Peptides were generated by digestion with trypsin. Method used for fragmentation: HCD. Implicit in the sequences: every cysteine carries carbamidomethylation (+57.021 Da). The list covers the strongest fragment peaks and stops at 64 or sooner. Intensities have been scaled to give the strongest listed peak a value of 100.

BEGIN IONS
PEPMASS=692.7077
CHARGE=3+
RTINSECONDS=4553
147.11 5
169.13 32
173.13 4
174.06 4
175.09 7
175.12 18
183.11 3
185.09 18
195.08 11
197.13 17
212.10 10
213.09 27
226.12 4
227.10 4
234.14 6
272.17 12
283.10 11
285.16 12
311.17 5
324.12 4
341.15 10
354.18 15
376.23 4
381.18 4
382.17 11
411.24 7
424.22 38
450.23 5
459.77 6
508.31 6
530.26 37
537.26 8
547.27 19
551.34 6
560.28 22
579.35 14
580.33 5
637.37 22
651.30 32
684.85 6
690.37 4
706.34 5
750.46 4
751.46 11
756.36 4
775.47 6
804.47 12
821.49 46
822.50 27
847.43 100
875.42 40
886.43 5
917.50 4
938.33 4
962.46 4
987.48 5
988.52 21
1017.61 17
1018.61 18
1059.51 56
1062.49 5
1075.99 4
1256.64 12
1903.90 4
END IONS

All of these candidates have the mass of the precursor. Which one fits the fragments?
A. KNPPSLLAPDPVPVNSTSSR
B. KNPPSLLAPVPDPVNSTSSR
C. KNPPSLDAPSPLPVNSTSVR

(B)

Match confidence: secure
Interpreted peaks: 847.43 (y8) | 1059.51 (y10) | 821.49 (b8) | 424.22 (y8 2+) | 530.26 (y10 2+) | 169.13 (int PV-CO) | 651.30 (y6) | 213.09 (int PD) | 637.37 (b6) | 1018.61 (b10 isotope) | 185.09 (int PS) | 175.12 (y1) | 1017.61 (b10) | 197.13 (int PV) | 579.35 (int PPSLLA) | 804.47 (b8-NH3) | 212.10 (int NP) | 537.26 (y5) | 411.24 (b8 2+) | 459.77 (b9 2+) | 508.31 (int PPSLL) | 311.17 (int PVN) | 450.23 (y4) | 750.46 (b7) | 917.50 (y18 2+) | 962.46 (y9) | 226.12 (b2-NH3)